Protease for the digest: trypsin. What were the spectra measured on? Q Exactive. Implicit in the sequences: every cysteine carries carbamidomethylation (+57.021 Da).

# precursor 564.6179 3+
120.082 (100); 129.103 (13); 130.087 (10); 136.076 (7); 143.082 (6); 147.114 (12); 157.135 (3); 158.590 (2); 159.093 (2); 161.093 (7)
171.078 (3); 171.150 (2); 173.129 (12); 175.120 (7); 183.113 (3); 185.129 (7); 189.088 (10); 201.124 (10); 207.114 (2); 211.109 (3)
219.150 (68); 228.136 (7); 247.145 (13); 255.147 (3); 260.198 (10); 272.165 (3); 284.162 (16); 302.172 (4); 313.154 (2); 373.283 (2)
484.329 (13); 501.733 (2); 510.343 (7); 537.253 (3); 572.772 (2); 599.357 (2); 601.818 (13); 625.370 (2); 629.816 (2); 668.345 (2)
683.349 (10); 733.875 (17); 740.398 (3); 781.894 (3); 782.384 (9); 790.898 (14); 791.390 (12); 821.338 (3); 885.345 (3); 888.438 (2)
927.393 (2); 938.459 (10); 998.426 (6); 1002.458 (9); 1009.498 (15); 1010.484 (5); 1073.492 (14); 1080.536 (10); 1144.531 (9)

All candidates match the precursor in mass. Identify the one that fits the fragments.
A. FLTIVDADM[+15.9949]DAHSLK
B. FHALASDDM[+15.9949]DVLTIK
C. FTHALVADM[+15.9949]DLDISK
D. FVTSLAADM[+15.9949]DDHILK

D
b and y ions matched: 2 for A, 2 for B, 4 for C and 13 for D.

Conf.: almost certain, 99%
Annotation:
m/z 147.114: y1
m/z 260.198: y2
m/z 373.283: y3
m/z 510.343: y4
m/z 625.370: y5
m/z 740.398: y6
m/z 1002.458: y8
m/z 501.733: y8^2
m/z 1073.492: y9
m/z 537.253: y9^2
m/z 1144.531: y10
m/z 572.772: y10^2
m/z 247.145: b2
m/z 129.103: y1-H2O
m/z 130.087: y1-NH3
m/z 938.459: y8-CH4SO
m/z 1009.498: y9-CH4SO
m/z 1080.536: y10-CH4SO
m/z 219.150: a2
m/z 143.082: internal AA
m/z 157.135: internal LA-CO
m/z 161.093: internal TS-CO
m/z 171.078: internal TS-H2O
m/z 173.129: internal VT-CO
m/z 183.113: internal VT-H2O
m/z 185.129: internal LA
m/z 189.088: internal TS
m/z 201.124: internal VT
m/z 284.162: internal TSL-H2O
m/z 302.172: internal TSL
m/z 120.082: immonium F